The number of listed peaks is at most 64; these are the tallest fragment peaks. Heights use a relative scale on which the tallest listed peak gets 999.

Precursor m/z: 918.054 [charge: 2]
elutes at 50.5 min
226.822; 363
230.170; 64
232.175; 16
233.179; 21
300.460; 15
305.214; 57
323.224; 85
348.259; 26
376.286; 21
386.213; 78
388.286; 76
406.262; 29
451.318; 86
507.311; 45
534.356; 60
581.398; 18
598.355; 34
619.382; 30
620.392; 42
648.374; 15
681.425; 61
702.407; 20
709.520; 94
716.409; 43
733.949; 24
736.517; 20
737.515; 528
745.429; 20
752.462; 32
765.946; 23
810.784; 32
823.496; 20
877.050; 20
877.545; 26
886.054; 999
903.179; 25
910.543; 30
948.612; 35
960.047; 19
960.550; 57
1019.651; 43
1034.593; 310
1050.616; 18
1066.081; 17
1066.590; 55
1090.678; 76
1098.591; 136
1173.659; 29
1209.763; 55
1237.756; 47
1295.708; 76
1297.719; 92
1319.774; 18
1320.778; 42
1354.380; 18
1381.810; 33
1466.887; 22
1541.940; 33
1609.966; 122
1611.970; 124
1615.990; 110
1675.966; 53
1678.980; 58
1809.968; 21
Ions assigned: 451.32: y(1) +K[TMTpro] | 598.36: y(2) +M[Oxidation] | 745.43: y(3) +F | 1098.59: y(7) | 737.52: b(1) +[TMTpro]-K[TMTpro] | 948.61: b(3) +PN | 1019.65: b(4) +A | 1090.68: b(5) +A | 1237.76: b(6) +F | 619.38: b(6) 2+ | 534.36: y(2)-CH4SO | 681.43: y(3)-CH4SO | 752.46: y(4)-CH4SO | 823.50: y(5)-CH4SO | 1034.59: y(7)-CH4SO | 709.52: a(1) | 1209.76: a(6) | 886.05: precursor-CH4SO 2+ | 305.21: whole tag
Top hit: [TMTpro]-K[TMTpro]PNAAFM[Oxidation]K[TMTpro], secure, 99%
From protein: DM2 domain-containing protein (Bd1337, Q6MNC2); Organism: Bdellovibrio bacteriovorus; Measured neutral mass: 1834.093 Da; Order taken from the database: P2-N3

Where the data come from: The sample was sourced from Bdellovibrio bacteriovorus HD100. Peptides were produced with trypsin as the protease. Acquired on Orbitrap Fusion Lumos.